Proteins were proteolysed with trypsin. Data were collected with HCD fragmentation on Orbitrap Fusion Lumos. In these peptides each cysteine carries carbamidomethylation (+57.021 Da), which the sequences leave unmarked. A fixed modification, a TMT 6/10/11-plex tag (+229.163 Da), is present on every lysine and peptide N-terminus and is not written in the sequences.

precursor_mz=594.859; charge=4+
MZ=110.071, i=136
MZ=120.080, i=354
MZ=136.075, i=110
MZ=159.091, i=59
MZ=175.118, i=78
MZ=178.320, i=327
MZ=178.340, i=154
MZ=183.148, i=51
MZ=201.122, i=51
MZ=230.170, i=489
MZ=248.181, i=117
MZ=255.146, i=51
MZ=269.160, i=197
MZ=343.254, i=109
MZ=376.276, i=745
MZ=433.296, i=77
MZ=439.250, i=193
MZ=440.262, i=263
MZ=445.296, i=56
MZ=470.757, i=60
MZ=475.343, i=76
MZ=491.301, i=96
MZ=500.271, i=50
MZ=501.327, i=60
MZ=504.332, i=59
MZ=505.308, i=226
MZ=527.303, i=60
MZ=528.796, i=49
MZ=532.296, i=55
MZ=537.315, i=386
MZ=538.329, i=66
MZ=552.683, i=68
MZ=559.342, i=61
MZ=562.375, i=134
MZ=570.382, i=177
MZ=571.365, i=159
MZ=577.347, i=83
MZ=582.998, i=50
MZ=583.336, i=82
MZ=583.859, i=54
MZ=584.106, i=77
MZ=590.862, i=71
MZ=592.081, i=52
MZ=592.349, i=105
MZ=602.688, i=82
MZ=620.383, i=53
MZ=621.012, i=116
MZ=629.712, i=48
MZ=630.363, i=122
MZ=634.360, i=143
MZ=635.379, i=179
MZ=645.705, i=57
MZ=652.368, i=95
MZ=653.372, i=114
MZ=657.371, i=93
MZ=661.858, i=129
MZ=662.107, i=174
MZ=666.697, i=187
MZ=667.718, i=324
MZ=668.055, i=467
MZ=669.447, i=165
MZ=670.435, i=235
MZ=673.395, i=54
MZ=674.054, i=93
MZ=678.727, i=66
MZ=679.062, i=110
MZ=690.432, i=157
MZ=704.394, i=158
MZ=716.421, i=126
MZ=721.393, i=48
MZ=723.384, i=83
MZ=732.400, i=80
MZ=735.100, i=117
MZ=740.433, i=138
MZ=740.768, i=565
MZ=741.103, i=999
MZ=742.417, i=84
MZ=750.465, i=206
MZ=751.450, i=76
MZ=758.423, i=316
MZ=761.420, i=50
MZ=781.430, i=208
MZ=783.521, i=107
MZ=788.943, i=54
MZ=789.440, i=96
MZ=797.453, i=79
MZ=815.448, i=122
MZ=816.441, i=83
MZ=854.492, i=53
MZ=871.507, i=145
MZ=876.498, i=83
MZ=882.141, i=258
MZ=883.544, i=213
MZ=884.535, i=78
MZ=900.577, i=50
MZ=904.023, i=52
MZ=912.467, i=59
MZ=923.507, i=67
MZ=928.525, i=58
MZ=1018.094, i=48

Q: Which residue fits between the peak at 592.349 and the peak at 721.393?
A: The two peaks differ by 129.044; this matches glutamate (E), residue mass 129.043.

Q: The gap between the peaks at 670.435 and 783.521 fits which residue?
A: A gap of 113.086 fits leucine or isoleucine (L/I), residue mass 113.084.

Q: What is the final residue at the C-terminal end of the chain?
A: Residue: lysine (K).

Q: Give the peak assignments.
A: y1 +K = 376.276, y2 +N(deam) = 491.301, y3 +T = 592.349, y4 +E = 721.393, y5++ +R = 439.250, y9++ = 797.453, y11+++ +VL = 602.688, y12+++ +E = 645.705, y13+++ +V = 678.727, b1 +I = 343.254, b3 +VE = 571.365, b4 +V = 670.435, b5 +L = 783.521, b9++ = 750.465, b10+++ +R = 552.683, b13+++ +ETN(deam) = 667.718, y8-NH3++ = 732.400, y9-NH3++ = 788.943, b11-NH3++ = 884.535, intact tag = 230.170, b13+++ 13C = 668.055, y13+++ 13C = 679.062, y9-NH3++ 13C = 789.440

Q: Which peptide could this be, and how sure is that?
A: IVEVLLMKDRETN(deam)K
Conf.: confident, 99%
Not ruled out: none